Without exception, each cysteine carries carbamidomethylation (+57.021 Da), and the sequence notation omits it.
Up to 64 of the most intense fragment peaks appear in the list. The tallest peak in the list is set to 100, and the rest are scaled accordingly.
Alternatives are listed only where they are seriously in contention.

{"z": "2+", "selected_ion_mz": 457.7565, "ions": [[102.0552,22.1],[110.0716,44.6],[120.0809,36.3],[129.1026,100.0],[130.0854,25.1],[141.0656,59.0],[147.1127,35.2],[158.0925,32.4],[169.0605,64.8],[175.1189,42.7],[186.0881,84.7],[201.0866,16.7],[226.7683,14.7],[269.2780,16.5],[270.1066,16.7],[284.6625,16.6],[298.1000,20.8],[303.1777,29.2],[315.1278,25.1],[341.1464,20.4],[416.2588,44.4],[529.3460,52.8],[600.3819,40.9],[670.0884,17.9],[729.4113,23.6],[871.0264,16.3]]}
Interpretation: ANEALLAGR
Confidence: confident
Alternative assignments: none found
Chemical formula: C38H67N13O13; Bond coverage: 6 of 8; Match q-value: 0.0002; Measured neutral mass: 913.498 Da; Order taken from the database: A1-N2, A7-G8
Identified fragments: 175.1189 y1 | 303.1777 y3 | 416.2588 y4 | 529.3460 y5 | 600.3819 y6 | 729.4113 y7 | 186.0881 b2 | 315.1278 b3 | 169.0605 b2-NH3 | 298.1000 b3-NH3 | 158.0925 a2 | 201.0866 internal EA | 102.0552 immonium E

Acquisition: This one is from Cupriavidus necator H16. Recorded for this sample: strain: Re2058/pCB113 (derived from H16); material: promoter pull-down eluate from crude protein extract; medium: mineral salts medium with canola oil and urea; treatment: promoter DNA pull-down. Digestion protease: trypsin. These spectra were measured on Q Exactive HF. Peaks come from MaxQuant's processed lists, in which most multiply charged fragments are given as 1+.